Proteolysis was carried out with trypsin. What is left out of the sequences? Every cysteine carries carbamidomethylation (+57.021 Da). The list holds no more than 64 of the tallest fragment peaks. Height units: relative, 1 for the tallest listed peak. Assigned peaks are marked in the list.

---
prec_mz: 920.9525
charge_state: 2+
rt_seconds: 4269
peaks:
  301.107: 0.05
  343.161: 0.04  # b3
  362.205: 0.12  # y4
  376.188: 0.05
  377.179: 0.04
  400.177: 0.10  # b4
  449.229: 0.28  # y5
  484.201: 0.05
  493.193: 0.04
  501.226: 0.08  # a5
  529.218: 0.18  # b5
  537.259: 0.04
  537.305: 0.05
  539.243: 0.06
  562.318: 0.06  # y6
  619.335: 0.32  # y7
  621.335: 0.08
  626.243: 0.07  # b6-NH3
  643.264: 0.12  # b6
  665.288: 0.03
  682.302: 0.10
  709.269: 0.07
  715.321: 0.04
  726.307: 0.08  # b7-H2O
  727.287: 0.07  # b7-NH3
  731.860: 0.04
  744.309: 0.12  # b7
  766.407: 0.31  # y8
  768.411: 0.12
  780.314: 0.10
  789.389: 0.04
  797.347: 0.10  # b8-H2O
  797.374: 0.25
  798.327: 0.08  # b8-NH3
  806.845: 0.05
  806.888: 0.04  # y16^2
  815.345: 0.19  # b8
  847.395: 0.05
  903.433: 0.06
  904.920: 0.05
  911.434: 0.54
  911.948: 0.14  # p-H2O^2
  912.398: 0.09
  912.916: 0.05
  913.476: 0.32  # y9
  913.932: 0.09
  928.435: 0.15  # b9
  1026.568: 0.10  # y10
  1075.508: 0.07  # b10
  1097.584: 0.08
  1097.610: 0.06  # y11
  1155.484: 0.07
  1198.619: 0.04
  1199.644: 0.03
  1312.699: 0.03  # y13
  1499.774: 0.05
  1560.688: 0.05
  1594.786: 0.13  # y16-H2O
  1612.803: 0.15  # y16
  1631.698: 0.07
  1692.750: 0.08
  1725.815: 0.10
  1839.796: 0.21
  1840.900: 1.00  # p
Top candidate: DLNGENTAIFFGLSGTGK (99%)
Modifications: none
Elemental formula: C81H125N21O28
Precursor error: -5.3 ppm
Intensity explained: 60%
Bonds covered: 13 of 17
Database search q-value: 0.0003
Cleavage: one end was not made by the enzyme